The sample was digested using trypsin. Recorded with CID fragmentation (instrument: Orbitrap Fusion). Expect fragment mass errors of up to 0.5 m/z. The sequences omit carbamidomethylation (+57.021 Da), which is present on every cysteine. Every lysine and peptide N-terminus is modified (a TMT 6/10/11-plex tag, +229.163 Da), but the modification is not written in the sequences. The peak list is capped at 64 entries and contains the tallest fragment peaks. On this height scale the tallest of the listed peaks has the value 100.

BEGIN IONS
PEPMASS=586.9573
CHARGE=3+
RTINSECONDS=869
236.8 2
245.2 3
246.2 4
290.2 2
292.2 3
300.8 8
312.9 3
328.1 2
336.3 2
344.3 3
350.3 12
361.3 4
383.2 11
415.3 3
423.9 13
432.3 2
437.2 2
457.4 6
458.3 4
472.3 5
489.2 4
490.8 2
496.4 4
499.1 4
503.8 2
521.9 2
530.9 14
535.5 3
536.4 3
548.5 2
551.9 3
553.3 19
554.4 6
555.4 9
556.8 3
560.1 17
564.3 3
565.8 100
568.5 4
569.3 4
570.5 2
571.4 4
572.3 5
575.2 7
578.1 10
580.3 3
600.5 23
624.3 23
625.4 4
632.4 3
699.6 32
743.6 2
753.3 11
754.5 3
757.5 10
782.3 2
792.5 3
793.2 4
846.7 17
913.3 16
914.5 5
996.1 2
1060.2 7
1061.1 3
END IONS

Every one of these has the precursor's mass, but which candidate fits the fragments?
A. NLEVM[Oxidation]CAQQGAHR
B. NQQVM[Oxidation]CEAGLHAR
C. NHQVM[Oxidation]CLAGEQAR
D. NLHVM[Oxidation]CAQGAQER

Option B.

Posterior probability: 99%
What each peak is: 246.2 is y2, 312.9 is y6++, 344.3 is b1, 350.3 is b4++, 383.2 is y3, 423.9 is b5++ or y11-H2O+++, 457.4 is y8++, 472.3 is b2, 496.4 is y4, 530.9 is y9++, 553.3 is y5, 554.4 is y5 iso1, 572.3 is a3, 580.3 is y10++, 600.5 is b3, 624.3 is y6, 625.4 is y6 iso1, 699.6 is b4 or y12-H2O++, 753.3 is y7, 757.5 is b11++, 913.3 is y8